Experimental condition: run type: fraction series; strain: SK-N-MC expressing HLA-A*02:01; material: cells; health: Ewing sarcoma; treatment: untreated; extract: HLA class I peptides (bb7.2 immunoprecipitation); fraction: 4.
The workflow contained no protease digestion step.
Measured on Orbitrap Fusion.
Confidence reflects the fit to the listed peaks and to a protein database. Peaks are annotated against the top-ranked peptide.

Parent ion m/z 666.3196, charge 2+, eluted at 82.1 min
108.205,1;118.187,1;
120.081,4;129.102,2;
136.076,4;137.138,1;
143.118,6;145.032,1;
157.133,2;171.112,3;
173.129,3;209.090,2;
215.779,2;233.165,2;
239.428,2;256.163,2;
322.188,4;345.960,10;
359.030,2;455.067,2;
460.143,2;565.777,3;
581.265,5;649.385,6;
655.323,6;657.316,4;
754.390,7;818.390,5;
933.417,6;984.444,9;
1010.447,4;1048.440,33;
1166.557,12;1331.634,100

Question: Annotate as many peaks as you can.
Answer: 322.188 -> y2 +RF, 655.323 -> y5 +SM(+15.99)V, 818.390 -> y6 +Y, 933.417 -> y7 +D, 1048.440 -> y8 +D, 581.265 -> y9²⁺ +I, 171.112 -> b2 +GL, 1010.447 -> b9, 1166.557 -> b10 +R, 754.390 -> y6-CH4SO, 984.444 -> y8-CH4SO, 143.118 -> a2, 657.316 -> precursor-H2O²⁺, 1331.634 -> precursor, 120.081 -> imm F, 136.076 -> imm Y

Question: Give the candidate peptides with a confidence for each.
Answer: GLIDDYSM(+15.99)VRF
Posterior probability: 0.99

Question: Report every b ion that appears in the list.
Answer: b2, b9 and b10.